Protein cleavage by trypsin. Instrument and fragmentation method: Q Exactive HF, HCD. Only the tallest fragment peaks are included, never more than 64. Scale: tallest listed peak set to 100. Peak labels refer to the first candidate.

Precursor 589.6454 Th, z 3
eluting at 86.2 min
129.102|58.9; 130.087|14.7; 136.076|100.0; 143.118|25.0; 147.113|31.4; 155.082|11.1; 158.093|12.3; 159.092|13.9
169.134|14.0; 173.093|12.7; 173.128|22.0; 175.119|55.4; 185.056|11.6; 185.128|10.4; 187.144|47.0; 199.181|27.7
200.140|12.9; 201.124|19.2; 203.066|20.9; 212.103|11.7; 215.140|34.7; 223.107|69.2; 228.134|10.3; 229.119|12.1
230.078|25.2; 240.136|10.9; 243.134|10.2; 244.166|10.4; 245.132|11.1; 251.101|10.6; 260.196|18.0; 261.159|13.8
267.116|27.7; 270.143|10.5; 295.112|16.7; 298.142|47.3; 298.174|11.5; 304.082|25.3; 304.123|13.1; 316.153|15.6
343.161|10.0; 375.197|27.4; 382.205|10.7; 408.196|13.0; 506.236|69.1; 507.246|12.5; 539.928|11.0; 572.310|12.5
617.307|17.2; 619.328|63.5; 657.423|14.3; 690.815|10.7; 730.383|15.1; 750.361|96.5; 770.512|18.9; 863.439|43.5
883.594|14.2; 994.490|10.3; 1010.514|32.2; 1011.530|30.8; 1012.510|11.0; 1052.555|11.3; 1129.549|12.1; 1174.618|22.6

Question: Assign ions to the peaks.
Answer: {"y1+ +R": 175.119, "y3+ +AE": 375.197, "y4+ +M": 506.236, "y5+ +L": 619.328, "y6+ +M": 750.361, "y7+ +L": 863.439, "y8+ +F": 1010.514, "b2+ +DS": 203.066, "b3+ +L": 316.153, "y1-NH3+": 158.093, "b2-H2O+": 185.056, "b3-H2O+": 298.142}

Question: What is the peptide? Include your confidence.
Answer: DSLVGTALFLMLMAER, 99%

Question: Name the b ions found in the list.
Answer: b2 and b3.

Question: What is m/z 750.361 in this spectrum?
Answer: m/z 750.361 is identified as y6+, representing the last 6 residues (MLMAER), charge 1+.

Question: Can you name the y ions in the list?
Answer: y1, y3, y4, y5, y6, y7 and y8.

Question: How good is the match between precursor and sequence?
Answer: Computed m/z 589.6442, giving +2.1 ppm error.